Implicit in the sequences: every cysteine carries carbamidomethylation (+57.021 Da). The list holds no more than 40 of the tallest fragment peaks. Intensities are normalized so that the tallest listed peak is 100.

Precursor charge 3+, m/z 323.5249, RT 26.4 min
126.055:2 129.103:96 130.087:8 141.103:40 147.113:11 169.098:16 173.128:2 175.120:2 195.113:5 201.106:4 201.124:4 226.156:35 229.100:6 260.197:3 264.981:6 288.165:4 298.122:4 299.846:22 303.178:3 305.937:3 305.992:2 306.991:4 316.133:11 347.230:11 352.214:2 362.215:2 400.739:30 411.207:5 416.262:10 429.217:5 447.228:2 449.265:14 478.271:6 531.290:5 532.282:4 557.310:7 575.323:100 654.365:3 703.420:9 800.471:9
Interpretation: APPKPMSLK (99%)
PTMs: none | Explained intensity: 90% | Source protein: T-complex protein 10A homolog 1 (TCP10L, Q8TDR4) | Protein positions: 163-171 | Neutral mass: 967.553 Da
Peak annotations: 147.113 [y1]; 260.197 [y2]; 347.230 [y3]; 478.271 [y4]; 575.323 [y5]; 288.165 [y5²⁺]; 703.420 [y6]; 352.214 [y6²⁺]; 800.471 [y7]; 400.739 [y7²⁺]; 449.265 [y8²⁺]; 299.846 [y8³⁺]; 169.098 [b2]; 129.103 [y1-H2O]; 130.087 [y1-NH3]; 557.310 [y5-H2O]; 141.103 [a2]; 173.128 [SL-CO internal]; 195.113 [PP internal]; 201.106 [PM-CO internal]; 201.124 [SL internal]; 226.156 [PK internal]; 229.100 [PM internal]; 298.122 [PMS-H2O internal]; 316.133 [PMS internal]; 429.217 [PMSL internal]; 654.365 [PKPMSL internal]

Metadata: Sample source (organism): Homo sapiens. Fragmentation method: HCD.